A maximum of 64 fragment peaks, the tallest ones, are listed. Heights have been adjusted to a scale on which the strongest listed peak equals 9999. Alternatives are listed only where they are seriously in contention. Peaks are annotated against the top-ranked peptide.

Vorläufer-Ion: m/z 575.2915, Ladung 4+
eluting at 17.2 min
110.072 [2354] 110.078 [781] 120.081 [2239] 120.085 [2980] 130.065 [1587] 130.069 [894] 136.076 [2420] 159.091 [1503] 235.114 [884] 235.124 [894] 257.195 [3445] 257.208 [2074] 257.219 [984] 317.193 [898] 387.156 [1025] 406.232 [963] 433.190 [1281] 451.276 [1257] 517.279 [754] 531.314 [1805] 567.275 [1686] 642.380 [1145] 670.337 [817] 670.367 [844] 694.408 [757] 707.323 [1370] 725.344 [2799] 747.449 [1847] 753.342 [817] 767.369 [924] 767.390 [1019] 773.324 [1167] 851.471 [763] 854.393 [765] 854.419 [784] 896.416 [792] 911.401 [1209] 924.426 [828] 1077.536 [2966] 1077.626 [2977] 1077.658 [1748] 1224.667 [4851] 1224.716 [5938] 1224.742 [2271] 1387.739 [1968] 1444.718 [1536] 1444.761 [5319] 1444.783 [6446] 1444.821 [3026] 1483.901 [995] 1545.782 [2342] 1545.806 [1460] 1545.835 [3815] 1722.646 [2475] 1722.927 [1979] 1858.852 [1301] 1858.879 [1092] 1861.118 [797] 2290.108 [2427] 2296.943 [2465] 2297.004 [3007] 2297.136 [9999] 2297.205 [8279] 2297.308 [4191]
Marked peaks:
- y(6)+, 747.45
- y(9)+, 1077.63
- y(10)+, 1224.67
- y(11)+, 1387.74
- y(12)+, 1444.76
- y(13)+, 1545.81
- b(5)+, 567.28
- b(6)+, 753.34
- b(7)+, 854.39
- b(8)+, 911.40
- y(5)-NH3++, 317.19
- b(13)-H2O++, 767.37
- a(6)+, 725.34
- H immonium, 110.07
- F immonium, 120.08
- Y immonium, 136.08
- W immonium, 159.09
Sequence: GPHQFWTGYFSSRPALKRY - 0.90
Mods: none | Chemical formula: C109H152N30O26 | Monoisotopic mass: 2297.1494 Da | Protein match: Lysosomal alpha-mannosidase (MAN2B1, O00754) | Position in protein: 383-401 | Observed mass: 2297.137 Da | Order not fixed by the main ion series: G1-F5, S11-R13, P14-Y19

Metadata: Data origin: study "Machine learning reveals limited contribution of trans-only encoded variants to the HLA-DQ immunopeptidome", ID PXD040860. The origin of the sample is Homo sapiens. Conditions of this sample: run type: fraction series; strain: IHW09072; material: HLA-homozygous B lymphoblastoid cells; medium: RPMI with 15% fetal bovine serum and sodium pyruvate; extract: HLA-DQ-bound peptides (SPVL3 antibody affinity eluate); fraction: RP-HPLC fraction 23. No digest: the peptides were measured without adding a protease. The experiment used TripleTOF 5600 as its mass spectrometer.